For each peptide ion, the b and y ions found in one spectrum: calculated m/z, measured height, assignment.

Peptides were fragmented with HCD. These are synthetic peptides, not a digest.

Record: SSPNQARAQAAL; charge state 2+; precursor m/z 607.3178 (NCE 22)
132.102 1 y1+
175.071 2 b2+
203.139 4 y2+
274.176 3 y3+
470.733 2 b9++
506.252 16 b10++
514.226 2 b5+
520.286 100 y10++
541.771 29 b11++
563.802 2 y11++
585.263 1 b6+
629.373 3 y6+
700.410 4 y7+
741.364 2 b7+
812.401 2 b8+
828.469 2 y8+
940.460 6 b9+
942.512 1 y9+
1011.497 4 b10+
1039.564 4 y10+
1082.534 1 b11+

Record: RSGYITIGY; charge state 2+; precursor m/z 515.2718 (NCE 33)
182.081 90 y1+
239.103 85 y2+
301.162 1 b3+
339.682 9 b6++
352.187 6 y3+
464.225 25 b4+
577.309 32 b5+
678.357 100 b6+
791.441 45 b7+
848.462 42 b8+

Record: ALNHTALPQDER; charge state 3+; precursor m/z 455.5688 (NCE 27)
175.119 4 y1+
185.128 2 b2+
304.162 28 y2+
304.661 3 b6++
322.654 100 y5++
361.203 2 b7++
379.196 2 y6++
409.730 1 b8++
419.188 17 y3+
436.230 3 b4+
537.278 10 b5+
547.247 27 y4+
590.789 3 y10++
608.315 57 b6+
644.300 92 y5+
647.331 1 y11++
721.399 33 b7+
757.384 1 y6+
929.469 2 y8+

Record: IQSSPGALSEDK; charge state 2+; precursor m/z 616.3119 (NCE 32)
147.113 18 y1+
242.150 55 b2+
262.140 7 y2+
329.182 9 b3+
408.709 19 y8++
478.214 21 y4+
559.770 3 y11++
591.298 16 y5+
662.336 8 y6+
719.357 8 y7+
816.410 68 y8+
903.442 20 y9+
990.474 100 y10+
1118.532 6 y11+

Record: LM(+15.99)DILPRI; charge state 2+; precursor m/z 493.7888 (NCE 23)
261.127 28 b2+
288.203 2 y2+
376.154 20 b3+
385.256 34 y3+
428.241 4 b7++
437.247 28 y7++
489.238 17 b4+
498.340 34 y4+
602.322 9 b5+
611.424 17 y5+
726.451 100 y6+
873.486 11 y7+

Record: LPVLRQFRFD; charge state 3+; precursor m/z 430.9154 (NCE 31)
211.144 2 b2+
281.113 1 y2+
434.725 1 y6++
491.267 22 y7++
540.801 47 y8++
589.327 100 y9++
712.341 1 y5+

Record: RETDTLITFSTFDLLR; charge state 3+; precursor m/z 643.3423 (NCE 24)
175.119 9 y1+
288.203 8 y2+
302.140 2 b5++
332.195 1 y5++
358.682 7 b6++
382.719 2 y6++
401.287 7 y3+
415.224 18 b7++
426.235 2 y7++
465.748 53 b8++
499.769 10 y8++
502.226 2 b4+
516.314 23 y4+
539.282 5 b9++
550.293 11 y9++
582.798 8 b10++
603.273 18 b5+
606.835 4 y10++
663.382 45 y5+
716.357 100 b6+
764.430 42 y6+
829.441 67 b7+
851.462 82 y7+
886.459 2 y15++
930.489 30 b8+
998.531 37 y8+
1077.557 6 b9+
1099.578 37 y9+
1164.589 2 b10+
1212.662 3 y10+
1265.637 1 b11+

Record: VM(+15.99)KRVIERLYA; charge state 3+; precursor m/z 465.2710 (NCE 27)
247.111 5 b2+
253.118 2 y2+
266.157 3 b4++
315.691 2 b5++
372.233 3 b6++
375.206 1 b3+
432.253 27 y7++
510.303 8 y8++
514.805 2 b8++
522.303 3 y4+
571.347 3 b9++
574.351 100 y9++
647.869 76 y10++
651.346 10 y5+
652.879 6 b10++
764.430 3 y6+
863.499 2 y7+